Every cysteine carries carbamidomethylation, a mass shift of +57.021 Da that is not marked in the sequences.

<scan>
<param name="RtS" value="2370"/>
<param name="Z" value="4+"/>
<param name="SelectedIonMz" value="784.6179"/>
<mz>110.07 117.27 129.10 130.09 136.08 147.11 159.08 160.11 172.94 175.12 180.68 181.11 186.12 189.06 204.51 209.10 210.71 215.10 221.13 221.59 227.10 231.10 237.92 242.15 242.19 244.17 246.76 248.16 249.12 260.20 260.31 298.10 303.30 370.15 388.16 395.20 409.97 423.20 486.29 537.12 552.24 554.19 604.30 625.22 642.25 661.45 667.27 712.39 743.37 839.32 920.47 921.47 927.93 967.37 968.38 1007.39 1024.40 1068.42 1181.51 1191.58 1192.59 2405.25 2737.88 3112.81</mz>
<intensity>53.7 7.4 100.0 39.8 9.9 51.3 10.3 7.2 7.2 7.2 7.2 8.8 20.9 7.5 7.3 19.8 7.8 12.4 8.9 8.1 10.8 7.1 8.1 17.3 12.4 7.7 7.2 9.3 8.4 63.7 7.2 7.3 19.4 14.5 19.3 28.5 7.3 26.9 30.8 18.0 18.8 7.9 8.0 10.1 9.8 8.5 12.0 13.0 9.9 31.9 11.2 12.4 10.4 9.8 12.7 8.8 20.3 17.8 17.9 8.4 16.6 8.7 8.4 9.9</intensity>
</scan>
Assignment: VDAHEN(deam)GDQGKLQEETGEEEARPEPELK (prob. 90%)
Modifications: deamidation on N6 | Elemental formula: C129H203N37O54 | Bond coverage: 11 of 27 | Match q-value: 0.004 | Neutral mass: 3134.442 Da
Matched peaks: H immonium (110.07), y1-H2O (129.10), y1-NH3 (130.09), y1 (147.11), b2 (215.10), y2-H2O (242.19), y2 (260.20), a4 (395.20), b4 (423.20), y4 (486.29), b5 (552.24), b6 (667.27), y6 (712.39), b8 (839.32), b9 (967.37), b10 (1024.40)

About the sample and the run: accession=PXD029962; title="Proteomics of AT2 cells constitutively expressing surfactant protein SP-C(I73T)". The sample material stems from Mus musculus. Digest: trypsin. The peptide ions were fragmented by HCD; the mass spectrometer was Q Exactive HF.